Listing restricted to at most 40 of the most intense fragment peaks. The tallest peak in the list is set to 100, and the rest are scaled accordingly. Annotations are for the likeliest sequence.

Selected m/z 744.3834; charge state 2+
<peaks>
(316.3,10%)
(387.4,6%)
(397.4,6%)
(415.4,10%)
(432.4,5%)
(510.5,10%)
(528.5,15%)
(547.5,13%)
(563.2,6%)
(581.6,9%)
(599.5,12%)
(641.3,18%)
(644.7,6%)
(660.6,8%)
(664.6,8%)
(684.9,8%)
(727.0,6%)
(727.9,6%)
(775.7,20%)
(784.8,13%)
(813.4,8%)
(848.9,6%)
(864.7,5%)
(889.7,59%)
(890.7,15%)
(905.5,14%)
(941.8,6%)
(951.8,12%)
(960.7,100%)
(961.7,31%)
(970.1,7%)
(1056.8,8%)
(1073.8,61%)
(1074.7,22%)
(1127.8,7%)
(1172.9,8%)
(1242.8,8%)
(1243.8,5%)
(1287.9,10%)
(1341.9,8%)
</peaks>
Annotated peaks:
y4 432.4
y5 547.5
y6 660.6
y7 775.7
y8 889.7
y9 960.7
y10 1073.8
y11 1172.9
y12 1287.9
y12++ 644.7
b3 316.3
b4 415.4
b5 528.5
b6 599.5
b9 941.8
b10 1056.8
b11 1127.8
b12 1242.8
b13 1341.9
b4-H2O 397.4
b5-H2O 510.5
b6-H2O 581.6
a4 387.4
y8 13C 890.7
y9 13C 961.7
y10 13C 1074.7
b12 13C 1243.8
Proposed peptide: SLDVLANDLDADVK 99%
Molecular formula: C63H106N16O25
Intensity explained: 80%
Bonds covered: 12 of 13

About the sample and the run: Sample: Selaginella moellendorffii. The sample: run type: fraction series; material: green tissue; extract: native protein extract, size exclusion chromatography; fraction: SEC fraction 26. Digestion protease: trypsin. Which instrument? Orbitrap Fusion Lumos. MS2 resolution: low (0.5 m/z tolerance).